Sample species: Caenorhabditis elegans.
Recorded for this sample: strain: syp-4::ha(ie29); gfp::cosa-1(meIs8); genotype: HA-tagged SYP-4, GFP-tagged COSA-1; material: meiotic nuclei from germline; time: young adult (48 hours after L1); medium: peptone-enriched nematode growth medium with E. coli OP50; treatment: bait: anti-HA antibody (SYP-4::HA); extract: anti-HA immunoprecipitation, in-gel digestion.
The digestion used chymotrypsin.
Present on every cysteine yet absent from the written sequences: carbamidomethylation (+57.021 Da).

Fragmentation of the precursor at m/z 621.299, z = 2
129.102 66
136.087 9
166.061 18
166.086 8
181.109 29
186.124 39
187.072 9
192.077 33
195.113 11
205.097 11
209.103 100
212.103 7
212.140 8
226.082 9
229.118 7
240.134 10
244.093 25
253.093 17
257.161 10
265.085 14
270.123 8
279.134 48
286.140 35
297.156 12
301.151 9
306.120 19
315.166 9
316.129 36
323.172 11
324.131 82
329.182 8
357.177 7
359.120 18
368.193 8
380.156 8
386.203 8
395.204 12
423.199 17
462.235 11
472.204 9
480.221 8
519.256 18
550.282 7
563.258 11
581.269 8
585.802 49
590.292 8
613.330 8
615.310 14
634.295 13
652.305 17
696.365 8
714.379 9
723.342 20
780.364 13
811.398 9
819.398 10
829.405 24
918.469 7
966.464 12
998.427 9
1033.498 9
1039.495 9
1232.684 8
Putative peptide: AHDVGTAAGKEW
Reliability: 99%
Monoisotopic mass: 1240.5836 Da; Share of listed intensity explained: 46%; Cleavages seen: 9 of 11; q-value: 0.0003; Protein match: V-type proton ATPase 116 kDa subunit a 3 (vha-6, G5EGP4); Position in protein: 652-663; Species: Caenorhabditis elegans
Labelled peaks: 181.109: a2 | 205.097: y1 | 209.103: b2 | 257.161: internal AGK | 297.156: internal GKE-18 | 301.151: internal GTAA | 306.120: b3-18 | 315.166: internal GKE | 316.129: y2-18 | 324.131: b3 | 329.182: internal VGTA | 386.203: internal AGKE | 395.204: a4 | 423.199: b4 | 462.235: y3 | 480.221: b5 | 519.256: y4 | 563.258: b6-18 | 581.269: b6 | 590.292: y5 | 634.295: b7-18 | 652.305: b7 | 723.342: b8 | 780.364: b9 | 819.398: y8 | 918.469: y9 | 1033.498: y10